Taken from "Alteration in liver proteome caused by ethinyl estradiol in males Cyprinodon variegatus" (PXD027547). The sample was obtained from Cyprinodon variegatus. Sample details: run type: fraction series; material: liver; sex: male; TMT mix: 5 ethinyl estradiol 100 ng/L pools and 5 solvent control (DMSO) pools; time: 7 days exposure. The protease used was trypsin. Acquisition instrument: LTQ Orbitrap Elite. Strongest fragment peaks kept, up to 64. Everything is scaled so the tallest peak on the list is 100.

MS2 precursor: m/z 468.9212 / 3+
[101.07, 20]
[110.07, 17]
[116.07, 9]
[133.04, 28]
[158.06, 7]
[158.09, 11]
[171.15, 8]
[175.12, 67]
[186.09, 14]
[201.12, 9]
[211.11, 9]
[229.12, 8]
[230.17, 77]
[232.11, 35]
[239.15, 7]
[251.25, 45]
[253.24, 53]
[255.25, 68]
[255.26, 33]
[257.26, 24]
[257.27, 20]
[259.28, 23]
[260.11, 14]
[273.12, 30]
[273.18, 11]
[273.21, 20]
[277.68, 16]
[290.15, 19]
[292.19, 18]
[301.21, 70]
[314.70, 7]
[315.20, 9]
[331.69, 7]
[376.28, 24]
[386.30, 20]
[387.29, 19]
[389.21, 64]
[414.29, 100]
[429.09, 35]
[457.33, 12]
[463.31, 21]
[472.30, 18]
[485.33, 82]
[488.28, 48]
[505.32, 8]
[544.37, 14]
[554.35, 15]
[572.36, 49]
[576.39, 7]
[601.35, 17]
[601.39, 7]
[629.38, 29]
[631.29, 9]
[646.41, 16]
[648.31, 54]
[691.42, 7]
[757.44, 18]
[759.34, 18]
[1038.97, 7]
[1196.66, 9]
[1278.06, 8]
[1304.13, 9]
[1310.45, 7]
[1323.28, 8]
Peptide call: [TMT6plex]-ALASGQC[Carbamidomethyl]VVDR
Certainty: firm
Precursor mass error: +1.7 ppm; Share of listed intensity explained: 60%; Bond coverage: 10 of 10; Protein's organism: Cyprinodon variegatus
Fragment annotation:
101.07	imm(Q)
133.04	imm(C(cam))
158.09	y1-NH3
175.12	y1
186.09	GQ internal
230.17	cleaved tag
232.11	C[Carbamidomethyl]V-CO internal
260.11	C[Carbamidomethyl]V internal
273.12	y2-NH3
273.21	a1
290.15	y2
301.21	b1
386.30	a2
389.21	y3
414.29	b2
457.33	a3
485.33	b3
488.28	y4
544.37	a4
554.35	b4-H2O
572.36	b4
601.39	a5
629.38	b5
631.29	y5-NH3
648.31	y5
757.44	b6
759.34	y6-NH3